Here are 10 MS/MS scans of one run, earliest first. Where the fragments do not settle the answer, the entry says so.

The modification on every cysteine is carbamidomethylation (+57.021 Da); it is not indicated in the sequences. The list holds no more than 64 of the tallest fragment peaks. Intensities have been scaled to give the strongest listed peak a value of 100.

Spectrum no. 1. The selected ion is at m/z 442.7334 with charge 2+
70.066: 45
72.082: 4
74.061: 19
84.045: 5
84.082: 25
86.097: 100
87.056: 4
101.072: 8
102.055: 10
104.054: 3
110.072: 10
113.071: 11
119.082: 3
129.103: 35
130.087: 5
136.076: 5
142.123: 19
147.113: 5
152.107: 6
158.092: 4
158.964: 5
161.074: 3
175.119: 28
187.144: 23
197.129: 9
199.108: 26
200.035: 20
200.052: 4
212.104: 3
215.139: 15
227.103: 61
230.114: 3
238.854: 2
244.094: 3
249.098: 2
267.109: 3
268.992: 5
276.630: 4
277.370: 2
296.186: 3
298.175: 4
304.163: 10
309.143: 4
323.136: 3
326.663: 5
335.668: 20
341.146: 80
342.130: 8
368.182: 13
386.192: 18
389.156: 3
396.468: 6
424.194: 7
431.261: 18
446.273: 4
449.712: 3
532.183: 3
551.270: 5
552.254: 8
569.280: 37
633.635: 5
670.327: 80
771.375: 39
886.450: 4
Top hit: not identified

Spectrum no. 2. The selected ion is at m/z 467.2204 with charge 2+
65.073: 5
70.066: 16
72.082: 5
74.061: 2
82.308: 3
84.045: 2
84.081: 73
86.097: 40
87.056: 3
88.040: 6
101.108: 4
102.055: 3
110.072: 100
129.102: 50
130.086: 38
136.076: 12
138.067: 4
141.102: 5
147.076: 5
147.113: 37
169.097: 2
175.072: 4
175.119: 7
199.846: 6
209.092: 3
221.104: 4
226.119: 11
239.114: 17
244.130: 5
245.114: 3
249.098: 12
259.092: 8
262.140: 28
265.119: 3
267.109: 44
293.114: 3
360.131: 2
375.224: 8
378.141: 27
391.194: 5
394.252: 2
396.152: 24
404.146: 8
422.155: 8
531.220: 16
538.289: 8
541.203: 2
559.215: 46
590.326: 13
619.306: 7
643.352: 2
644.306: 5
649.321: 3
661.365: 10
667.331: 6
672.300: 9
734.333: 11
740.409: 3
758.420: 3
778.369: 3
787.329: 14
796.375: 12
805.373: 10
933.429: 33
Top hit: none found

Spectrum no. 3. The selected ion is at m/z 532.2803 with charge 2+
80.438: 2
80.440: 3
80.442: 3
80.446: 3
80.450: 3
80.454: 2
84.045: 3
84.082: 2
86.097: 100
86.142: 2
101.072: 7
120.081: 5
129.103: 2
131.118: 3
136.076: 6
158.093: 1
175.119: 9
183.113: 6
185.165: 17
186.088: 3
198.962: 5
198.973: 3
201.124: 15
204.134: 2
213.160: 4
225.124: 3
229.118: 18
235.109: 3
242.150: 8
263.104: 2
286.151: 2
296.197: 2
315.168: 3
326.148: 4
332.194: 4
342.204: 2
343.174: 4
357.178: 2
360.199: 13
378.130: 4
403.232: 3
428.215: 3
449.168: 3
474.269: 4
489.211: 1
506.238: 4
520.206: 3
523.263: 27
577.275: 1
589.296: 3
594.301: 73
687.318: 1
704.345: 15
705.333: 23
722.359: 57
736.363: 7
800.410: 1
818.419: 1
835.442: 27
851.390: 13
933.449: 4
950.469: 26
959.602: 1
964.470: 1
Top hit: LDIQAYGQR (confidence 98%)
Molecular formula: C46H74N14O15
Theoretical neutral mass: 1062.5458 Da
Explained intensity: 75%
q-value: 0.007
Assigned peaks: 84.045 immonium Q-NH3; 86.097 immonium L/I; 101.072 immonium Q; 136.076 immonium Y; 158.093 y1-NH3; 175.119 y1; 186.088 internal-GQ; 201.124 a2; 229.118 b2; 235.109 internal-AY; 242.150 internal-IQ; 286.151 y2-NH3; 342.204 b3; 343.174 y3-NH3; 357.178 internal-DIQ; 360.199 y3; 428.215 internal-DIQA; 506.238 y4-NH3; 523.263 y4; 577.275 y5-NH3; 594.301 y5; 705.333 y6-NH3; 722.359 y6; 818.419 y7-NH3; 835.442 y7; 933.449 y8-NH3; 950.469 y8
Probably mixed in: VIDFDAAQGK, 2+, precursor 532.28. Ions: 204.134 y2; 213.160 b2; 332.194 y3; 403.232 y4; 474.269 y5; 589.296 y6; 736.363 y7; 851.390 y8; 964.470 y9

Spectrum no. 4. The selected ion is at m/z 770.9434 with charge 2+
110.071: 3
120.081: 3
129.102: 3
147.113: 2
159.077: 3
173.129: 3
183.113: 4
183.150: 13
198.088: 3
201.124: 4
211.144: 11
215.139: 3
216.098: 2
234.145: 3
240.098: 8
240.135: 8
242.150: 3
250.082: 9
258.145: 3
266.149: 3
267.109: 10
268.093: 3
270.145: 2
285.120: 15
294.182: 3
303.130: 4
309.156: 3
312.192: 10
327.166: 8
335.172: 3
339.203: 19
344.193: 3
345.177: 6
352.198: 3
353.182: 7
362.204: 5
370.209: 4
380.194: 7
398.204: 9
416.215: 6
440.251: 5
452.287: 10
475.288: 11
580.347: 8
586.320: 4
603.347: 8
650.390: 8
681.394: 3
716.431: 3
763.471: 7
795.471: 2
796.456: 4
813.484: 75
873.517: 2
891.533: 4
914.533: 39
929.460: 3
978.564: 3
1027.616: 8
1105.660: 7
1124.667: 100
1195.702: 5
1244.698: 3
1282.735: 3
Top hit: unassigned
Part of the spectrum fits: GSISAPITPLQIQSK, 2+, precursor 770.44. Ions: 147.113 y1; 234.145 y2; 258.145 b3; 345.177 b4; 362.204 y3; 416.215 b5; 475.288 y4; 603.347 y5; 716.431 y6; 813.484 y7; 914.533 y8; 1027.616 y9; 1124.667 y10; 1195.702 y11; 1282.735 y12

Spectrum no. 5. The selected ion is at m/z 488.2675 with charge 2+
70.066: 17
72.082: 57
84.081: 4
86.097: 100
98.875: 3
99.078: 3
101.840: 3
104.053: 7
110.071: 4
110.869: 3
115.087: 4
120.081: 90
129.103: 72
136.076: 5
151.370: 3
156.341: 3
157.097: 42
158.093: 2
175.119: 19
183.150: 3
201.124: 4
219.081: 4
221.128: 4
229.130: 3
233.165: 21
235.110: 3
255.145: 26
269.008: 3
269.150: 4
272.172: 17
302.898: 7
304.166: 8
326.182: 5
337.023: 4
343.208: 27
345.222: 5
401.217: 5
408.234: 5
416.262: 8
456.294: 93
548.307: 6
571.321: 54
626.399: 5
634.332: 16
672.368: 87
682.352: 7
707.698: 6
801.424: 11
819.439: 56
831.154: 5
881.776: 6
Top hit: unidentified

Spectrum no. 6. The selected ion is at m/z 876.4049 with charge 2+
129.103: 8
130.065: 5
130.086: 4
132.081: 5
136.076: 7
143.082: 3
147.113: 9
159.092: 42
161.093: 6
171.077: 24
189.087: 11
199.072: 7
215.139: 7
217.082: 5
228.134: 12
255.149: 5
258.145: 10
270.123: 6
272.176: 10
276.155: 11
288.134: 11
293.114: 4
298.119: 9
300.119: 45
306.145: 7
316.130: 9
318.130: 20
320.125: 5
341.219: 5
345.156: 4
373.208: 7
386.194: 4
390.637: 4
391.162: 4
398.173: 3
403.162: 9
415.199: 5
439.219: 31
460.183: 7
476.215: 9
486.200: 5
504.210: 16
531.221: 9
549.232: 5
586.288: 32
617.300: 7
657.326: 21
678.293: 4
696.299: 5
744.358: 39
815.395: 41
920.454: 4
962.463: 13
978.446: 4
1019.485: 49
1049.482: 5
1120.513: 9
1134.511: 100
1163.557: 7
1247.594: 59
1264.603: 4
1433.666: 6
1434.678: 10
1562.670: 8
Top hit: TSEWLDGFASAFYEK as its M+1 isotope (confidence 90%)
Molecular formula: C82H111N17O26
Theoretical neutral mass: 1749.7886 Da
Explained intensity: 83%
Assigned peaks: 129.103 y1-H2O; 130.086 y1-NH3; 136.076 immonium Y; 147.113 y1; 159.092 immonium W; 161.093 a2; 171.077 b2-H2O; 189.087 b2; 199.072 internal-SE-H2O; 217.082 internal-SE; 258.145 y2-H2O; 276.155 y2; 288.134 internal-EW-CO; 293.114 internal-YE; 298.119 internal-EW-H2O; 300.119 b3-H2O; 306.145 internal-FAS; 316.130 internal-EW; 318.130 b3; 320.125 internal-DGF; 391.162 internal-DGFA; 403.162 internal-SEW; 415.199 internal-WLD; 439.219 y3; 476.215 a4; 486.200 b4-H2O; 504.210 b4; 586.288 y4; 617.300 b5; 657.326 y5; 744.358 y6; 815.395 y7; 962.463 y8; 1019.485 y9; 1134.511 y10; 1247.594 y11; 1433.666 y12; 1434.678 y12 iso1
Probably mixed in: LNLFTGWTDVELSEK, 2+, precursor 876.45. Ions: 228.134 b2; 341.219 b3; 920.454 y8; 1163.557 y10; 1264.603 y11

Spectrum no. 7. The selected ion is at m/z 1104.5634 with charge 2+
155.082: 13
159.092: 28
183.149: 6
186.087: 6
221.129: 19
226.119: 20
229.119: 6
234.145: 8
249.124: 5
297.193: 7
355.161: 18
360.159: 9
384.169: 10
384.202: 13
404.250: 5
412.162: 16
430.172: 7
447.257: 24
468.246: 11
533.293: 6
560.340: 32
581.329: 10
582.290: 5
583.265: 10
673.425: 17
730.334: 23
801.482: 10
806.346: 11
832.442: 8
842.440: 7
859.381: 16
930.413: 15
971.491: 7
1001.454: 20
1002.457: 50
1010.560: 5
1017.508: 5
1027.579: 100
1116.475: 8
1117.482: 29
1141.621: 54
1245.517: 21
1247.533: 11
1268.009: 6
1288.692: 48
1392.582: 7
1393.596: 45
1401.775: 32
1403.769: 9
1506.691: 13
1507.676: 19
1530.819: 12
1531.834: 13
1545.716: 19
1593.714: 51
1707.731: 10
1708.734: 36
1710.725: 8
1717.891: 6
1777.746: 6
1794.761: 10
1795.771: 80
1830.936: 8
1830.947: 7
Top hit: no reliable match
Part of the spectrum fits: TFQGGWELFNPEQILTQAK, 2+, precursor 1104.06. Ions: 249.124 b2; 447.257 y4; 560.340 y5; 673.425 y6; 801.482 y7; 806.346 b7; 1027.579 y9; 1141.621 y10; 1288.692 y11; 1401.775 y12; 1530.819 y13; 1830.936 y16

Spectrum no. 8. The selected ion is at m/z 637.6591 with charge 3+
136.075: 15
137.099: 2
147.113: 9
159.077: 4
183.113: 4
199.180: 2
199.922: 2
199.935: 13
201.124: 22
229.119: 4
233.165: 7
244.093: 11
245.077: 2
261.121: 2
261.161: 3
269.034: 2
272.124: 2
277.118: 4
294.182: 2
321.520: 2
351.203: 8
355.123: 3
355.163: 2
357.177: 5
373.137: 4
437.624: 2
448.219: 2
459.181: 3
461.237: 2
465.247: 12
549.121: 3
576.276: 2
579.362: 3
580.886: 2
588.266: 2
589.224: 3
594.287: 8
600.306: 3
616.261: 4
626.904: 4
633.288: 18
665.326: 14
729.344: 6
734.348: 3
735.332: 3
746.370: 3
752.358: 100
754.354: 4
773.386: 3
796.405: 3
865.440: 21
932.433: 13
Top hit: unassigned
Part of the spectrum fits: LFENEIADLISAENGFK, 3+, precursor 637.32. Ions: 147.113 y1; 261.161 b2; 294.182 y2; 351.203 y3; 465.247 y4; 594.287 y5; 633.288 b5; 665.326 y6; 746.370 b6; 752.358 y7; 865.440 y8; 932.433 b8

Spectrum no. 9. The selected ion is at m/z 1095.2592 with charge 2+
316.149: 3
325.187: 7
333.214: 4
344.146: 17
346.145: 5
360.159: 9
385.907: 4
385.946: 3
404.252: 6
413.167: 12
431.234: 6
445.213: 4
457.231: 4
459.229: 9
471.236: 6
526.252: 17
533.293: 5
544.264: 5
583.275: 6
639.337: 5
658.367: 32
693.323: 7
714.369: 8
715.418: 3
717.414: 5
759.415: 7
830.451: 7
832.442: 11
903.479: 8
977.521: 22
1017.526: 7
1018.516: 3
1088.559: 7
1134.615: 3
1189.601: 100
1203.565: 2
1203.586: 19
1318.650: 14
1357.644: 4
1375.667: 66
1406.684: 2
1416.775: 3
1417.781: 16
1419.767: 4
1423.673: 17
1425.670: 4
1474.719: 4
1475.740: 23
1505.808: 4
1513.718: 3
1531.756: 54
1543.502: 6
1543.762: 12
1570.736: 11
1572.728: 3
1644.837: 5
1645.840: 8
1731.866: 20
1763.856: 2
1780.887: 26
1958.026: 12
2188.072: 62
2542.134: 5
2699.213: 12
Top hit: no reliable match
Part of the spectrum fits: DDIISLGVGEPDFATPWSIR, 2+, precursor 1094.55. Ions: 344.146 b3; 457.231 b4; 544.264 b5; 658.367 y5; 714.369 b7; 759.415 y6; 830.451 y7; 977.521 y8; 1189.601 y10; 1318.650 y11; 1375.667 y12; 1531.756 y14; 1644.837 y15; 1731.866 y16; 1958.026 y18

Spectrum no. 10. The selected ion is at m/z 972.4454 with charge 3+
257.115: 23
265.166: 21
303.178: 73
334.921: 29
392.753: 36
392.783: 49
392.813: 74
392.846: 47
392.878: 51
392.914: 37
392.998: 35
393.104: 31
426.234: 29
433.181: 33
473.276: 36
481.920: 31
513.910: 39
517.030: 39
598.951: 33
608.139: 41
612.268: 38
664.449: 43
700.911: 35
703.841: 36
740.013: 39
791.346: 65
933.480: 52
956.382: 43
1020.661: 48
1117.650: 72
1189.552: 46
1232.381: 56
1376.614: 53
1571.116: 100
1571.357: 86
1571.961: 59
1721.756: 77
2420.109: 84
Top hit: unassigned

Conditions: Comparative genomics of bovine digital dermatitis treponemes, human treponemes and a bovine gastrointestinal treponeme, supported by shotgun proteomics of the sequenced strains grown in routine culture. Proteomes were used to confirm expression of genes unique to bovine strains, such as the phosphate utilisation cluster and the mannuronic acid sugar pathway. Experimental condition: organism: Treponema phagedenis; material: cell pellet. Digestion enzyme: trypsin. Instrument = Q Exactive.